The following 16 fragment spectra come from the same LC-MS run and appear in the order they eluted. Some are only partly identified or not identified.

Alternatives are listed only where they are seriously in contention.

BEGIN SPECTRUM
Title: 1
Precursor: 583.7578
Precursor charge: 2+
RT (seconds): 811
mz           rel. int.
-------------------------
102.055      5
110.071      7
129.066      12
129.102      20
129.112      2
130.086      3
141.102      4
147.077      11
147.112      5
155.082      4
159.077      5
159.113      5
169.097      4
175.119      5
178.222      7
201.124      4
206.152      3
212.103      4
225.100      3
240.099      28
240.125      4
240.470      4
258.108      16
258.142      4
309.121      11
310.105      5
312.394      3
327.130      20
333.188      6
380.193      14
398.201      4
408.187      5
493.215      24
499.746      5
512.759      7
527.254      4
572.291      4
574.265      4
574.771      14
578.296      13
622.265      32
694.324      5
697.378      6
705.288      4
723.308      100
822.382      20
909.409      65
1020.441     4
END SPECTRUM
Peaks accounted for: 102.055 a1 | 129.112 Imm-R | 159.077 internal AS | 175.119 y1 | 201.124 internal VT | 240.099 b2-H2O | 258.108 b2 | 327.130 b3-H2O | 333.188 y3 | 493.215 y4 | 622.265 y5 | 723.308 y6 | 822.382 y7 | 909.409 y8 | 1020.441 y9-NH3
ID: EQSVTEC(cam)ASR
Confidence: near certain, 99%
PTMs: carbamidomethylation on C7
Share of listed intensity explained: 62%
Bond coverage: 7 of 9
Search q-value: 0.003

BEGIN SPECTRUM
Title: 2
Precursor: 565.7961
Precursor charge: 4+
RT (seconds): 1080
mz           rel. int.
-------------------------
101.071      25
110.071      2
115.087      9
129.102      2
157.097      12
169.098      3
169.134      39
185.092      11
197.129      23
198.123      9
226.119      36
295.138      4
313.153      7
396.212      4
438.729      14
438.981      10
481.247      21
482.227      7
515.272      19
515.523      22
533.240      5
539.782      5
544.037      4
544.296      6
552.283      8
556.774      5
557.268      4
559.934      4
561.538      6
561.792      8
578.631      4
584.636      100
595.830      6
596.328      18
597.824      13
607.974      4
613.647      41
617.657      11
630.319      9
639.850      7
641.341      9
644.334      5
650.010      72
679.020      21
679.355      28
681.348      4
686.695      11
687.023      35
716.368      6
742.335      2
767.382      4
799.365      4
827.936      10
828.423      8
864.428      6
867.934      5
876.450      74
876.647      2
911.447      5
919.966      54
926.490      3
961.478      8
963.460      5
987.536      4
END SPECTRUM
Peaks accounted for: 101.071 Imm-Q | 110.071 Imm-H | 198.123 a2 | 226.119 b2 | 295.138 internal PQS-H2O | 313.153 internal PQS | 481.247 y9^2 | 544.296 b15^3 | 552.283 y15^3 | 561.538 p-NH3^4 | 561.792 p-NH3^4 iso1 | 613.647 y17^3 | 630.319 y6 | 641.341 b12-H2O^2 | 679.020 y19^3 | 679.355 y19^3 iso1 | 767.382 y7 | 827.936 y15^2 | 864.428 y8 | 911.447 y17-NH3^2 | 919.966 y17^2 | 961.478 y9
ID: PQPVPSPRPQSQPPHSSPSPR
Confidence: likely, 70%

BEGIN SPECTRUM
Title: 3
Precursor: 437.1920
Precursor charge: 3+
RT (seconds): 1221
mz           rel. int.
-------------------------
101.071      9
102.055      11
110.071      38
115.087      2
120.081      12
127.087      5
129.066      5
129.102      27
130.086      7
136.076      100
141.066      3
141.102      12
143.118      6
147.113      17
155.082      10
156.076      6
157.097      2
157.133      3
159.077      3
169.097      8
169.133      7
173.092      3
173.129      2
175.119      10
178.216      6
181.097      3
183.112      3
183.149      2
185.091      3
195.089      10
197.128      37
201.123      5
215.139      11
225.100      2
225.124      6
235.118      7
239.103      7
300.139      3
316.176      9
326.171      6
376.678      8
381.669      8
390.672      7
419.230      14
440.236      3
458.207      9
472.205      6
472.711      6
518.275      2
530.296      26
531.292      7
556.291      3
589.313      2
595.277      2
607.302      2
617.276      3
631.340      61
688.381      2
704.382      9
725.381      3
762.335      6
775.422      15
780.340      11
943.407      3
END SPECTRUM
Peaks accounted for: 101.071 Imm-Q | 110.071 Imm-H | 136.076 Imm-Y | 195.089 b2 | 239.103 y2 | 300.139 b6-H2O^2 | 381.669 b7-H2O^2 | 390.672 b7^2 | 472.205 b8^2 | 472.711 b8^2 iso1 | 617.276 b6 | 762.335 b7-H2O | 780.340 b7 | 943.407 b8
ID: GHPHTSYYQYG
Confidence: toss-up, 55%

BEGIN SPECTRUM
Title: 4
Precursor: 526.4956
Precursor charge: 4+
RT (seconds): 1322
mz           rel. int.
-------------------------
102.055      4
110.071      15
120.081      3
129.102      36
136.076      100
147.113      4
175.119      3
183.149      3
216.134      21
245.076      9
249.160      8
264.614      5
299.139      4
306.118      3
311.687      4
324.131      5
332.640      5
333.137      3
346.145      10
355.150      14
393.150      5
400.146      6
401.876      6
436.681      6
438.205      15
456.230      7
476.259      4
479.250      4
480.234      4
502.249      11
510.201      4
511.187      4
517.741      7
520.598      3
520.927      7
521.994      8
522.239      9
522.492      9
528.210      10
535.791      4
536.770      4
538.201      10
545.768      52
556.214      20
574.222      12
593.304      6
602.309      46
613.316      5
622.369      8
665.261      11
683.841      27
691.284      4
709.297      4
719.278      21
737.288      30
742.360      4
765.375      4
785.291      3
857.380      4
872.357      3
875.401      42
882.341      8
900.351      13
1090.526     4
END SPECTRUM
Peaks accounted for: 102.055 a1 | 110.071 Imm-H | 136.076 Imm-Y | 216.134 internal SK | 245.076 y2-H2O | 306.118 b3-H2O | 324.131 b3 | 333.137 y5^2 | 393.150 b4-H2O | 400.146 y3 | 401.876 y10^3 | 438.205 y7^2 | 456.230 y11^3 | 476.259 internal PIHQ | 480.234 b12^3 | 502.249 y8^2 | 510.201 y4-H2O | 511.187 y4-NH3 | 521.994 p-H2O^4 | 522.239 p-NH3^4 | 522.492 p-NH3^4 iso1 | 528.210 y4 | 536.770 y9-H2O^2 | 545.768 y9^2 | 556.214 b5-H2O | 574.222 b5 | 593.304 y10-H2O^2 | 602.309 y10^2 | 613.316 internal PIHQH | 665.261 y5 | 683.841 y11^2 | 709.297 a6 | 719.278 b6-H2O | 737.288 b6 | 742.360 internal PIHQHE | 765.375 y12^2 | 857.380 y7-H2O | 872.357 a7 | 875.401 y7 | 882.341 b7-H2O | 900.351 b7 | 1090.526 y9
ID: EGHSYYYISKPIHQHED
Confidence: near certain, 99%
PTMs: none
Share of listed intensity explained: 79%
Bond coverage: 10 of 16
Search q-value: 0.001

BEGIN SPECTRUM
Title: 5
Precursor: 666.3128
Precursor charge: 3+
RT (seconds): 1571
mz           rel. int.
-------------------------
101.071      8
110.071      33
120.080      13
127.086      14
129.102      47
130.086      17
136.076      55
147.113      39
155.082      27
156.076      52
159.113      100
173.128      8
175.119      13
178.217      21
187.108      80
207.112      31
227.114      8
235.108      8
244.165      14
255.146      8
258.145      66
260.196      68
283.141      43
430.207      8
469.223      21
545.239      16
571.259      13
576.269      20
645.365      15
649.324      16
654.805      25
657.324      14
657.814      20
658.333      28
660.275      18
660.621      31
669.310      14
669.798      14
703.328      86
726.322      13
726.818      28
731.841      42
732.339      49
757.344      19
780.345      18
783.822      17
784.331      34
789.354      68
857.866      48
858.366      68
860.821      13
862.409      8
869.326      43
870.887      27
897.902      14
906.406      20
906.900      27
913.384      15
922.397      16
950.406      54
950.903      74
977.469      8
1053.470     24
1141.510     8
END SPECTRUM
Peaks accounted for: 110.071 Imm-H | 120.080 Imm-F | 136.076 Imm-Y | 156.076 y1 | 159.113 a2 | 187.108 b2 | 227.114 y2 | 258.145 b3 | 654.805 y13^2 | 703.328 y14^2 | 731.841 y15^2 | 732.339 y7 | 780.345 y16-NH3^2 | 1053.470 y10
ID: SVAYNGPPASPSHETGAFAH
Confidence: very likely, 90%
PTMs: none
Share of listed intensity explained: 35%
Bond coverage: 9 of 19
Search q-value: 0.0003

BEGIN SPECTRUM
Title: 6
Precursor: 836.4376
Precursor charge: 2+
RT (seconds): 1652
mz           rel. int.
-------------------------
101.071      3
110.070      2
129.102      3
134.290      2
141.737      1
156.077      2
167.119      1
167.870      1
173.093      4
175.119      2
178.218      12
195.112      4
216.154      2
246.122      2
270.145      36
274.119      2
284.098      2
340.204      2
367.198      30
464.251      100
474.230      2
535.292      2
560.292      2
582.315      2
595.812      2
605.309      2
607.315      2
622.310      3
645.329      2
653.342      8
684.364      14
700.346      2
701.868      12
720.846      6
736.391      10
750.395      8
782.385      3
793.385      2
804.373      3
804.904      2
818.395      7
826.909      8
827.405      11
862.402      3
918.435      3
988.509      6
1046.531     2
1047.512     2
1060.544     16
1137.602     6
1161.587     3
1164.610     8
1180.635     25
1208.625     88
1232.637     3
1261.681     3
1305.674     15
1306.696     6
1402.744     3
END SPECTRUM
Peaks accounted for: 167.119 internal PP-CO | 173.093 y2 | 195.112 internal PP | 270.145 y3 | 367.198 y4 | 464.251 y5 | 474.230 b4 | 535.292 y6 | 560.292 b11-H2O^2 | 595.812 b12-H2O^2 | 653.342 b13^2 | 684.364 b6 | 701.868 b14^2 | 750.395 b15^2 | 988.509 y11 | 1180.635 y13-H2O | 1208.625 b12 | 1305.674 b13 | 1306.696 b13 iso1 | 1402.744 b14
ID: TRSEPLPPSATAPPPPG
Confidence: very likely, 90%
PTMs: none
Share of listed intensity explained: 71%
Bond coverage: 7 of 16
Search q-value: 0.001

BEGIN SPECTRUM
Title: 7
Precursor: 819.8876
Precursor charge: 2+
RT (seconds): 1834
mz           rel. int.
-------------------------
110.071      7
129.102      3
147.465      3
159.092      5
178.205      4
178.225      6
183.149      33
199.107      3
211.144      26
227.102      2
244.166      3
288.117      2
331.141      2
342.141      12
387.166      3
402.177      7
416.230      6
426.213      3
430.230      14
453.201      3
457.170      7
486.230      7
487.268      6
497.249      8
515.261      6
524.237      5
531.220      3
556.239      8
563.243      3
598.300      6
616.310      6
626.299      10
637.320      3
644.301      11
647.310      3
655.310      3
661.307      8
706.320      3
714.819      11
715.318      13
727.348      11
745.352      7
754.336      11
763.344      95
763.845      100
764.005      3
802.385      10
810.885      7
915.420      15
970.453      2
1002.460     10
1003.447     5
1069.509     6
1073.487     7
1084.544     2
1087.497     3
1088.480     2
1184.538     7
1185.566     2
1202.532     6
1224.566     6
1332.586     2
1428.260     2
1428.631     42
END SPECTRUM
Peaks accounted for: 110.071 Imm-H | 183.149 a2 | 199.107 internal PE-CO | 211.144 b2 | 227.102 internal PE | 288.117 internal EAS | 342.141 y3 | 453.201 internal PPEE | 457.170 y4 | 524.237 internal PPEEA | 556.239 y5 | 637.320 b6 | 655.310 y6 | 714.819 y13^2 | 715.318 y13^2 iso1 | 754.336 y14-H2O^2 | 763.344 y14^2 | 763.845 y14^2 iso1 | 810.885 p-H2O^2 | 915.420 y8 | 1002.460 y9 | 1003.447 y9 iso1 | 1073.487 y10 | 1184.538 y11-H2O | 1202.532 y11 | 1428.631 y13
ID: LPPEEASPYVVDHGE
Confidence: near certain, 99%
PTMs: none
Share of listed intensity explained: 69%
Bond coverage: 10 of 14
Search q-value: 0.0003

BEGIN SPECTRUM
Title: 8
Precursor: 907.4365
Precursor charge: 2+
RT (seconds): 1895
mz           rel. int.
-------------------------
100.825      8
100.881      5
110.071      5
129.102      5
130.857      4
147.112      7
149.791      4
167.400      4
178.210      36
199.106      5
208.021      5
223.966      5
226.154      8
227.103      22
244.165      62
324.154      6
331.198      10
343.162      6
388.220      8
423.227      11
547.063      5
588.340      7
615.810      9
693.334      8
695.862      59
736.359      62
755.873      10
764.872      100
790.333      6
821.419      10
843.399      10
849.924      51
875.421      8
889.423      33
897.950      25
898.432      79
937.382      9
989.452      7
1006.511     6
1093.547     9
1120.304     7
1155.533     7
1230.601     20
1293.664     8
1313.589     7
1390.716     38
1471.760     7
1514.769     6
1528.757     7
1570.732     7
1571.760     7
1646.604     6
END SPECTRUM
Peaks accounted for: 110.071 Imm-H | 129.102 y1-H2O | 147.112 y1 | 226.154 y2-H2O | 244.165 y2 | 331.198 y3 | 343.162 b4 | 388.220 y4 | 588.340 y6 | 615.810 y12^2 | 736.359 y15^2 | 755.873 y16-H2O^2 | 764.872 y16^2 | 790.333 b9-H2O | 821.419 y17^2 | 849.924 y18^2 | 898.432 p-H2O^2 | 937.382 b10 | 1006.511 y10 | 1093.547 y11 | 1155.533 b12 | 1230.601 y12 | 1313.589 b14 | 1471.760 y15 | 1528.757 y16 | 1570.732 b17 | 1571.760 b17 iso1
ID: N(deam)GIGPGSHSEFAASIGSPK
Confidence: near certain, 99%
PTMs: deamidation on N1
Share of listed intensity explained: 62%
Bond coverage: 15 of 18
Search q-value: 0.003

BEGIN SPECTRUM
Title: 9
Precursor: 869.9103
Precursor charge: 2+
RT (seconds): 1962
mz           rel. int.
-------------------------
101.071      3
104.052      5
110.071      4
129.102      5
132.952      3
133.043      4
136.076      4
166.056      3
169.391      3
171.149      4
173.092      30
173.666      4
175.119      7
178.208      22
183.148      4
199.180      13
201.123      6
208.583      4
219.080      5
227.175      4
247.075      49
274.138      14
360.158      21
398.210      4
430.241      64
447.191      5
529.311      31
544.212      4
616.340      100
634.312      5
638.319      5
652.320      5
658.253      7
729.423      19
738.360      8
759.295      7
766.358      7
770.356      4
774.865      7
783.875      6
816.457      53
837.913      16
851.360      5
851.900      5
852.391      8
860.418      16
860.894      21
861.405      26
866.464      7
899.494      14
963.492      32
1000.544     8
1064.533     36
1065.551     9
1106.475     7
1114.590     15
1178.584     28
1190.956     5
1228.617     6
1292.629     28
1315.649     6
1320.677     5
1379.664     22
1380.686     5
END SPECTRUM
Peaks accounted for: 104.052 Imm-M | 173.092 y2 | 201.123 internal LS | 219.080 a2 | 247.075 b2 | 274.138 y3 | 360.158 b3 | 430.241 y4 | 447.191 b4 | 529.311 y5 | 544.212 b5-NH3 | 616.340 y6 | 658.253 b6-NH3 | 729.423 y7 | 738.360 y14-NH3^2 | 759.295 b7-NH3 | 774.865 b14-H2O^2 | 783.875 b14^2 | 816.457 y8 | 837.913 p-CH4SO^2 | 860.894 p-H2O^2 | 861.405 p-NH3^2 | 899.494 y9-CH4SO | 963.492 y9 | 1000.544 y10-CH4SO | 1064.533 y10 | 1065.551 y10 iso1 | 1114.590 y11-CH4SO | 1178.584 y11 | 1228.617 y12-CH4SO | 1292.629 y12 | 1315.649 y13-CH4SO | 1379.664 y13 | 1380.686 y13 iso1
ID: MDLSNNTM(ox)SLSVRTPG
Confidence: near certain, 99%
PTMs: oxidation on M8
Share of listed intensity explained: 80%
Bond coverage: 13 of 15
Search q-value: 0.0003

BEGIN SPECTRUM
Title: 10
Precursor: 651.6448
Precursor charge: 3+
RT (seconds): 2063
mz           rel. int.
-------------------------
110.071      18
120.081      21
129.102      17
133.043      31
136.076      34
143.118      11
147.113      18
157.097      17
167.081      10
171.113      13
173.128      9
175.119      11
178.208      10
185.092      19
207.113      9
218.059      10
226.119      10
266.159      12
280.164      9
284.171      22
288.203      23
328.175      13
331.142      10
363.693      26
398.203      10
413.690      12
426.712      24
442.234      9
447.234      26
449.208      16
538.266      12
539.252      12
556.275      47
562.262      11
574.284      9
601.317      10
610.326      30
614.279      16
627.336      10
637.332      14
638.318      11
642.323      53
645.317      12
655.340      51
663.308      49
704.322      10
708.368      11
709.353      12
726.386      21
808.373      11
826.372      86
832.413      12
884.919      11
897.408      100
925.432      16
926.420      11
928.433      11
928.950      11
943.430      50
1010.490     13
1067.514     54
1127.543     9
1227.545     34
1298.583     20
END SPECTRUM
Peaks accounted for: 110.071 Imm-H | 129.102 y1-H2O | 133.043 Imm-C(cam) | 136.076 Imm-Y | 143.118 internal LG-CO | 147.113 y1 | 157.097 a2 | 167.081 b2-H2O | 171.113 internal LG | 185.092 b2 | 218.059 internal C(cam)G | 266.159 y2-H2O | 280.164 b3-H2O | 284.171 y2 | 331.142 internal VAC(cam) | 413.690 y6^2 | 442.234 b5 | 447.234 y3 | 449.208 y7^2 | 538.266 b6-H2O | 556.275 b6 | 562.262 y4 | 614.279 y10^2 | 627.336 a7 | 637.332 b7-H2O | 638.318 b7-NH3 | 655.340 b7 | 663.308 y5 | 708.368 b8-H2O | 709.353 b8-NH3 | 826.372 y6 | 884.919 y16^2 | 897.408 y7 | 928.433 y17^2 | 928.950 y17^2 iso1 | 943.430 b10 | 1010.490 y8 | 1067.514 y9 | 1127.543 b12 | 1227.545 y10 | 1298.583 y11
ID: PSLGSNVAC(cam)GLAYTDYHK
Confidence: near certain, 99%
PTMs: carbamidomethylation on C9
Share of listed intensity explained: 72%
Bond coverage: 15 of 17
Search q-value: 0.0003

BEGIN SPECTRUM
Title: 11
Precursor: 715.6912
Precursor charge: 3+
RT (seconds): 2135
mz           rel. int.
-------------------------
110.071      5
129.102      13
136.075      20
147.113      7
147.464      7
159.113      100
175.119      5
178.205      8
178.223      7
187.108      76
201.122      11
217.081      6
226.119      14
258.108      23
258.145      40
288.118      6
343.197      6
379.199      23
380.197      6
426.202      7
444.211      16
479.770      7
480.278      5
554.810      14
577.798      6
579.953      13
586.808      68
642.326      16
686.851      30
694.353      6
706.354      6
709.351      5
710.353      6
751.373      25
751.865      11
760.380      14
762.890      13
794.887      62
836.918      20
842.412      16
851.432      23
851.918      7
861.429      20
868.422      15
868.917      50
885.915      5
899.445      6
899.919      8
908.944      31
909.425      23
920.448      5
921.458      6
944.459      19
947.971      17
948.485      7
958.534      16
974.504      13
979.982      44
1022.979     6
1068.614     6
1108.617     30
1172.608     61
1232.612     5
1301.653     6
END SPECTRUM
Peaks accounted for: 110.071 Imm-H | 159.113 a2 | 175.119 y1 | 187.108 b2 | 201.122 internal LS | 217.081 internal SE | 258.108 internal AAD | 258.145 b3 | 288.118 internal SEA | 426.202 b5-H2O | 444.211 b5 | 554.810 y10-CH4SO^2 | 577.798 y10-H2O^2 | 586.808 y10^2 | 642.326 y11-H2O^2 | 686.851 y12^2 | 694.353 p-CH4SO^3 | 751.373 y13^2 | 751.865 y13^2 iso1 | 760.380 y6 | 762.890 y14-CH4SO^2 | 794.887 y14^2 | 842.412 y15-H2O^2 | 851.432 y15^2 | 861.429 y7 | 908.944 y16^2 | 944.459 y17^2 | 947.971 y18-CH4SO^2 | 948.485 y18-CH4SO^2 iso1 | 974.504 y8 | 979.982 y18^2 | 1108.617 y10-CH4SO | 1172.608 y10 | 1301.653 y11
ID: VSAADLSEAEPTLTHM(ox)SITR
Confidence: near certain, 99%
PTMs: oxidation on M16
Share of listed intensity explained: 72%
Bond coverage: 13 of 19
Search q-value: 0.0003

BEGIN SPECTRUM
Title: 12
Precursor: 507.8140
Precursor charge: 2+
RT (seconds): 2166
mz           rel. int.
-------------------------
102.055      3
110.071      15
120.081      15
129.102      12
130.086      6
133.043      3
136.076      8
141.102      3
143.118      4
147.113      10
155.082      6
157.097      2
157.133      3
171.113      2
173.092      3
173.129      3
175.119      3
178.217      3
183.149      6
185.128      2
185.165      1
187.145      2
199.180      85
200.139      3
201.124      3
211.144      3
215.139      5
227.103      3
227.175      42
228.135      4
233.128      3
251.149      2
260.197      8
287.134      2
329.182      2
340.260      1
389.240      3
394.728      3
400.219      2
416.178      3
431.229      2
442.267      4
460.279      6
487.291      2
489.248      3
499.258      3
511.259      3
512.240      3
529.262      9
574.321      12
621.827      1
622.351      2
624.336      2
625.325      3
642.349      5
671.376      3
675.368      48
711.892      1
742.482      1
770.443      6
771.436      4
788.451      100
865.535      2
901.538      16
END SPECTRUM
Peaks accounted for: 102.055 Imm-E | 129.102 y1-H2O | 130.086 y1-NH3 | 147.113 y1 | 187.145 internal LT-CO | 199.180 a2 | 215.139 internal LT | 227.175 b2 | 260.197 y2 | 287.134 internal TNA | 329.182 y6-H2O^2 | 340.260 b3 | 389.240 y3 | 394.728 y7^2 | 400.219 internal LTNA | 416.178 internal TNAE | 442.267 y4-H2O | 460.279 y4 | 574.321 y5 | 675.368 y6 | 770.443 y7-H2O | 771.436 y7-H2O iso1 | 788.451 y7 | 901.538 y8
ID: LLLTNAELK
Confidence: near certain, 99%
PTMs: none
Share of listed intensity explained: 73%
Bond coverage: 8 of 8
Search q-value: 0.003

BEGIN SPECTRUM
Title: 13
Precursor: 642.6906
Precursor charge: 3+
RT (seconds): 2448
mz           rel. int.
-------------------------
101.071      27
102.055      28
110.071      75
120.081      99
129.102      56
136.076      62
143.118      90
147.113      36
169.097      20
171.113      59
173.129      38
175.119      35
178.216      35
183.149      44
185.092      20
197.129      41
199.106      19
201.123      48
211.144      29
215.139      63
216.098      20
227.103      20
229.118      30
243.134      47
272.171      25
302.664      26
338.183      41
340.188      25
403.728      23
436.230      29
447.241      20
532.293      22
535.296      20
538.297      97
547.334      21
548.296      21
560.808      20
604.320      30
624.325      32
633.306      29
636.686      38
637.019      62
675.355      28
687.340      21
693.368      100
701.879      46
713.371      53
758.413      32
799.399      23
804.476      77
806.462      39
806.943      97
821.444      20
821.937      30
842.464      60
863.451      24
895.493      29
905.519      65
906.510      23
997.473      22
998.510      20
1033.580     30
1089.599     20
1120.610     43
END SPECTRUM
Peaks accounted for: 101.071 Imm-Q | 110.071 Imm-H | 120.081 Imm-F | 175.119 y1 | 272.171 y2 | 302.664 b7-H2O^2 | 338.183 b8-H2O^2 | 403.728 b9^2 | 436.230 b5 | 447.241 b10^2 | 535.296 b6 | 547.334 y4 | 560.808 y10^2 | 604.320 b7-H2O | 636.686 p-H2O^3 | 637.019 p-NH3^3 | 675.355 b8-H2O | 693.368 b8 | 804.476 y7 | 905.519 y8 | 906.510 y8 iso1 | 1033.580 y9 | 1120.610 y10
ID: HGGAIVSALSQTGSLFKPR
Confidence: near certain, 99%
PTMs: none
Share of listed intensity explained: 38%
Bond coverage: 10 of 18
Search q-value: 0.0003

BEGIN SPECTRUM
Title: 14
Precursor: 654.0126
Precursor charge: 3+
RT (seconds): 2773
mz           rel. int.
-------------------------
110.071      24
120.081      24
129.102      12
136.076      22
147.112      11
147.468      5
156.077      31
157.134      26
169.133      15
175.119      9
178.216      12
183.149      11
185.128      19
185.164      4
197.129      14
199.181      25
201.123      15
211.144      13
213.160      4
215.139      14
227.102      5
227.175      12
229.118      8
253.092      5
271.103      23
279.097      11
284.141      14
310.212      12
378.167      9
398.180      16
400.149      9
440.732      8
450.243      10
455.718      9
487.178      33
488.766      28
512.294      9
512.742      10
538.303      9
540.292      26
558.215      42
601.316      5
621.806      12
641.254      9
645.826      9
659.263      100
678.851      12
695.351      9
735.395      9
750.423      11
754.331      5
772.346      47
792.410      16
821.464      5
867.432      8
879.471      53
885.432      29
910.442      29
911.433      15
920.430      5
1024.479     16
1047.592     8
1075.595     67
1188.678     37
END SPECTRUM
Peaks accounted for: 110.071 Imm-H | 120.081 Imm-F | 156.077 y1 | 157.134 a2 | 169.133 internal PV-CO | 183.149 internal PI-CO | 185.128 b2 | 185.164 internal VL-CO | 197.129 internal PV | 199.181 internal LI-CO | 211.144 internal PI | 213.160 internal VL | 215.139 internal IT | 227.102 internal EP | 227.175 internal LI | 253.092 y2-H2O | 271.103 y2 | 310.212 internal PVL | 400.149 y3 | 487.178 y4 | 488.766 b9^2 | 512.294 a5 | 538.303 b10^2 | 540.292 b5 | 558.215 y5 | 641.254 y6-H2O | 659.263 y6 | 750.423 b7 | 754.331 y7-H2O | 772.346 y7 | 879.471 b8 | 885.432 y8 | 1047.592 a10 | 1075.595 b10 | 1188.678 b11
ID: ALAFHPIEPVLITASEDH
Confidence: near certain, 99%
PTMs: none
Share of listed intensity explained: 71%
Bond coverage: 13 of 17
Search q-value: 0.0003

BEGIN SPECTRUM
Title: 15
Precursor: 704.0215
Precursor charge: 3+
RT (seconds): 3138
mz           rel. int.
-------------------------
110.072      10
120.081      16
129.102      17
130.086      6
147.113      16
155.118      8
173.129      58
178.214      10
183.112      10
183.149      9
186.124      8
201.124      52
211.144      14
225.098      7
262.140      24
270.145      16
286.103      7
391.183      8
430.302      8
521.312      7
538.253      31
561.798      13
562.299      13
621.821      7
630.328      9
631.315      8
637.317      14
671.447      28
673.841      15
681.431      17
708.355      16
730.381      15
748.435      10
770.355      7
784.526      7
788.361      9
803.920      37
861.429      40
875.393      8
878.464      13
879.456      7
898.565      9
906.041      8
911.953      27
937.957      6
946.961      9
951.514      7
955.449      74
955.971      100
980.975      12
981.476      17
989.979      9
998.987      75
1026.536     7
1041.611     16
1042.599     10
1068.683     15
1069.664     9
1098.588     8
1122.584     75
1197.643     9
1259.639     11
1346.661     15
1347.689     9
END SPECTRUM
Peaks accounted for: 110.072 Imm-H | 120.081 Imm-F | 129.102 y1-H2O | 130.086 y1-NH3 | 147.113 y1 | 173.129 a2 | 183.112 b2-H2O | 201.124 b2 | 225.098 internal SH | 262.140 y2 | 270.145 b3-H2O | 391.183 y3 | 538.253 y4 | 561.798 y10^2 | 562.299 y10^2 iso1 | 621.821 y11-NH3^2 | 630.328 y11^2 | 637.317 y5 | 673.841 y12^2 | 708.355 y6 | 730.381 y13^2 | 803.920 y14^2 | 861.429 y15^2 | 878.464 y8 | 879.456 y8 iso1 | 911.953 y16^2 | 946.961 y17-NH3^2 | 989.979 y18-H2O^2 | 998.987 y18^2 | 1122.584 y10 | 1259.639 y11 | 1346.661 y12
ID: ISSTDFLSHPFGIAVFEDK
Confidence: near certain, 99%
PTMs: none
Share of listed intensity explained: 59%
Bond coverage: 16 of 18
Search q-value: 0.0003

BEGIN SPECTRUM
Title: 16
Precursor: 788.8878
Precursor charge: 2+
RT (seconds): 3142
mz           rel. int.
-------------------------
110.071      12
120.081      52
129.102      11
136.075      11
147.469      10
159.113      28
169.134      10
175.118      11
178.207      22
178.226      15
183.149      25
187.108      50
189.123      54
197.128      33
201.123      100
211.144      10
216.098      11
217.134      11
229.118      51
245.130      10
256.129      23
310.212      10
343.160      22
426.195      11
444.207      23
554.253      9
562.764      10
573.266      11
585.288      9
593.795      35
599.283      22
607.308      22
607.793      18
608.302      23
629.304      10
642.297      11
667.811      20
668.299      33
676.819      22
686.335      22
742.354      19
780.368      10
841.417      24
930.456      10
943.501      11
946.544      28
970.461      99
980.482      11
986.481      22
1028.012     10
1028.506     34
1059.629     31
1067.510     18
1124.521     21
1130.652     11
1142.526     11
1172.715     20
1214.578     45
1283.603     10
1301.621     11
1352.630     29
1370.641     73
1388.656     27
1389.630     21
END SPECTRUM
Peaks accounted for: 110.071 Imm-H | 120.081 Imm-F | 159.113 internal SV-CO | 187.108 internal SV | 189.123 y2 | 201.123 a2 | 216.098 internal NT | 217.134 internal PF-CO | 229.118 b2 | 245.130 internal PF | 343.160 b3 | 426.195 b4-H2O | 444.207 b4 | 573.266 b5-H2O | 599.283 b10-NH3^2 | 607.308 y6 | 607.793 b10^2 | 608.302 b10^2 iso1 | 642.297 b11-H2O^2 | 780.368 p-NH3^2 | 841.417 b7 | 970.461 b8 | 986.481 y9 | 1067.510 b9 | 1214.578 b10 | 1283.603 b11-H2O | 1301.621 b11 | 1370.641 b12-H2O | 1388.656 b12
ID: DLNTFLHEPFSSVA
Confidence: near certain, 99%
PTMs: none
Share of listed intensity explained: 58%
Bond coverage: 10 of 13
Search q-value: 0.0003

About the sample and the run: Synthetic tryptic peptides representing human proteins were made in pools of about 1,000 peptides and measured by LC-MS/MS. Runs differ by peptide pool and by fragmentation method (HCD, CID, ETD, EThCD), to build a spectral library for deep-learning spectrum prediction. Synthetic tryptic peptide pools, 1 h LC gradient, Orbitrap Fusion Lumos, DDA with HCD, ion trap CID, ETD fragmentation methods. Precursor fragmentation: HCD. The peptides are synthetic standards.